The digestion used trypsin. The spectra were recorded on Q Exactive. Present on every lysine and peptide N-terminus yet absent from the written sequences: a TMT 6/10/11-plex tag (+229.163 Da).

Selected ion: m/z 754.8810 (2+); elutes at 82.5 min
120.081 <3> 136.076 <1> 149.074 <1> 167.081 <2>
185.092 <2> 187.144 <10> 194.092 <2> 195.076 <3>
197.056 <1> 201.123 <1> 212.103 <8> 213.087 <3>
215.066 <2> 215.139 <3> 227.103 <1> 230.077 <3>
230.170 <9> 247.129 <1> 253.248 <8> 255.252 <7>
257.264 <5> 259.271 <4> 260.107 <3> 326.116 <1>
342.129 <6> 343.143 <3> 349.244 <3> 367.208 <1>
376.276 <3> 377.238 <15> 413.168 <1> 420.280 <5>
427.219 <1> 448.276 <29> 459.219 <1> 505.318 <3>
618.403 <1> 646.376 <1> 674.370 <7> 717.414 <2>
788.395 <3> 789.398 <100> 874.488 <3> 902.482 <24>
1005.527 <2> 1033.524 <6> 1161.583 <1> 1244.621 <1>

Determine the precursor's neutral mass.
Neutral mass = 2 × (m/z − 1.00728) = 1507.747 Da.

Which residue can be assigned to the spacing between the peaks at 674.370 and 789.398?
A residue mass of 115.027, that of aspartate (D), matches the observed gap of 115.028.

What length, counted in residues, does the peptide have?
It has 11 residues.

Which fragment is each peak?
y2 +ID = 247.129, b1 +F = 377.238, b2 +A = 448.276, b4 +PE = 674.370, b5 +D = 789.398, b6 +I = 902.482, b7 +M = 1033.524, b8 +Q = 1161.583, b9-H2O = 1244.621, a1 = 349.244, a2 = 420.280, a4 = 646.376, a6 = 874.488, a7 = 1005.527, int(TI-CO) = 187.144, int(TI) = 215.139, int(PE) = 227.103, int(MQ) = 260.107, int(PED) = 342.129, int(APED) = 413.168, imm(F) = 120.081, tag ion = 230.170

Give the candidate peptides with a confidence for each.
FAPEDIMQTID 0.99